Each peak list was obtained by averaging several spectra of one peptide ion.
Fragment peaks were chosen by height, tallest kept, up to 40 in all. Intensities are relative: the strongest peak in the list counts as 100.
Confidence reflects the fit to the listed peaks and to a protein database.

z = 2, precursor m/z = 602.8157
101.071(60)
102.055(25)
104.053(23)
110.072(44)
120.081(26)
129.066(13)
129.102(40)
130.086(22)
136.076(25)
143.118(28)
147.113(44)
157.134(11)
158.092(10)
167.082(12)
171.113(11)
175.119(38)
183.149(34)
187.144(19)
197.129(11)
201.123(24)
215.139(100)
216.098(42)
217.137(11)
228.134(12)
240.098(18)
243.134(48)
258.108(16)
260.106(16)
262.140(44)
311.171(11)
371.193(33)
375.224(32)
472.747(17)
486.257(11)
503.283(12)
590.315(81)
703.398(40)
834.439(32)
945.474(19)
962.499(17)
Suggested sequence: LEQMISQIDK
Assignment confidence: very strong
Modified residues: none
Formula: C51H89N13O18S
Theoretical neutral mass: 1203.6169 Da
Intensity explained: 72%
Bonds covered: 8 of 9
Protein match: Acetolactate synthase isozyme 1 small subunit (ilvN, P0ADF8)
Protein positions: 62-71
Protein's organism: Escherichia coli
Marked peaks:
- 101.07: imm(Q)
- 102.06: imm(E)
- 104.05: imm(M)
- 129.10: y(1)-H2O
- 130.09: y(1)-NH3
- 147.11: y(1)
- 201.12: int(IS)
- 215.14: a(2)
- 216.10: int(SQ)
- 240.10: int(EQ-H2O)
- 243.13: b(2)
- 258.11: int(EQ)
- 260.11: int(QM)
- 262.14: y(2)
- 371.19: b(3)
- 375.22: y(3)
- 472.75: y(8)-H2O(2+)
- 486.26: y(4)-NH3
- 503.28: y(4)
- 590.32: y(5)
- 703.40: y(6)
- 834.44: y(7)
- 945.47: y(8)-NH3
- 962.50: y(8)

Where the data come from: Species sampled: Escherichia coli. Tandem mass spectra were obtained by HCD.